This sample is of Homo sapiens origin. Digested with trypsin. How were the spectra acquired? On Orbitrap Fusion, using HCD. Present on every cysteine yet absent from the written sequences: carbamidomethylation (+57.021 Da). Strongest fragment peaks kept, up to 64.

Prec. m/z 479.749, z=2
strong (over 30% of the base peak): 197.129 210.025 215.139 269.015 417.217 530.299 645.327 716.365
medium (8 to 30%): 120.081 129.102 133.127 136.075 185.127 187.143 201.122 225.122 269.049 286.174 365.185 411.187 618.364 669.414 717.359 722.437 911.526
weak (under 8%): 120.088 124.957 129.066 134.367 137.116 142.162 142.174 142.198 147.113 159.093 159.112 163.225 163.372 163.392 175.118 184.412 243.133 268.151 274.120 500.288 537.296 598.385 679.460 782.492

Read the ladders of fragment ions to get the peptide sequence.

The precursor is at m/z 479.749, its charge is 2+, and its neutral mass is 957.483 Da.

y ions, from the C-terminus, starting at water plus a proton (19.018):
y1 185.127: +166.109 = R(+10.01)
y2 286.174: +101.047 = T
y3 417.217: +131.043 = M
y4 530.299: +113.082 = L/I
y5 645.327: +115.028 = D
y6 716.365: +71.038 = A
Subtract the last y ion from the whole peptide (MH+): 242.13 = a gap that fits E + L/I, or K + N (order open)

Together the steps give {242.13}ADLMTR(+10), with each open stretch written as its mass. Leu and Ile weigh the same, so both are written L.

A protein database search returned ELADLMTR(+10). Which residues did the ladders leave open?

The gap of 242.13 is EL, calculated 242.127.
The whole peptide comes to 957.483 Da, against 957.483 measured.

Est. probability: 99%
Peaks accounted for: {"716.365": "y6", "530.299": "y4", "645.327": "y5", "215.139": "a2", "417.217": "y3", "286.174": "y2", "185.127": "y1", "225.122": "b2-H2O", "411.187": "b4-H2O", "243.133": "b2"}